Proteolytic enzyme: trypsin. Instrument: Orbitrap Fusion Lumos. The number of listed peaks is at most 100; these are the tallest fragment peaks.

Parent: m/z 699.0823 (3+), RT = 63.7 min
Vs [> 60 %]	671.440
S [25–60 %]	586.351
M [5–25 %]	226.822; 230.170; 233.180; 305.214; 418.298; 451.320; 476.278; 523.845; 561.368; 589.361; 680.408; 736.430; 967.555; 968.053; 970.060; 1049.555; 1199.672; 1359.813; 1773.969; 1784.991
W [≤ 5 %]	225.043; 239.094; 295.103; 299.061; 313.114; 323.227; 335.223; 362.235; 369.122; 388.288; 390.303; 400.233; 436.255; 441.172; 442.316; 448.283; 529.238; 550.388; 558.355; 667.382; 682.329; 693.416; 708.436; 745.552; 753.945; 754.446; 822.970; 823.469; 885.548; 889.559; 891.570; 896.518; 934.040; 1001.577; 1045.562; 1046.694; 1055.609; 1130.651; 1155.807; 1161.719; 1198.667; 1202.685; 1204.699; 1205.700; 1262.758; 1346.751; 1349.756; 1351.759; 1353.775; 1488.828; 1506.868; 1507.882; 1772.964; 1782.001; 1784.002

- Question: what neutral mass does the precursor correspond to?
  The m/z less the proton mass (1.00728), all multiplied by 3, is 2094.225 Da.

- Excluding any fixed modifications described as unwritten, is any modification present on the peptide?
  Reportable modification: yes; a TMTpro tag on the N-terminus, a TMTpro tag on K9 and a TMTpro tag on K10.

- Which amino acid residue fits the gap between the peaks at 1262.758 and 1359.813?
  The gap amounts to 97.055; the matching residue is proline (P) at residue mass 97.053.

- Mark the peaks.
  451.320 is y_1 | 442.316 is y_2++ | 1046.694 is y_3 | 523.845 is y_3++ | 1161.719 is y_4 | 1262.758 is y_5 | 1359.813 is y_6 | 680.408 is y_6++ | 1506.868 is y_7 | 753.945 is y_7++ | 362.235 is b_1 | 476.278 is b_2 | 589.361 is b_3 | 736.430 is b_4 | 1049.555 is b_7 | 822.970 is b_9++ | 448.283 is a_2 | 561.368 is a_3 | 708.436 is a_4 | 693.416 is parent-NH3+++ | 305.214 is intact tag | 754.446 is y_7++ isotope

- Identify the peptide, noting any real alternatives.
  (tmtpro)-GNIFPTDYK(tmtpro)K(tmtpro) [high, 99%]

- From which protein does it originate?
  Uncharacterized protein (Bd0937, Q6MPC1), residues 48 to 57.

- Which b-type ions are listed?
  b1, b2, b3, b4, b7 and b9.

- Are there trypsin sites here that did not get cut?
  1 altogether: after K9.

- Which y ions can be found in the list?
  y1, y2, y3, y4, y5, y6 and y7.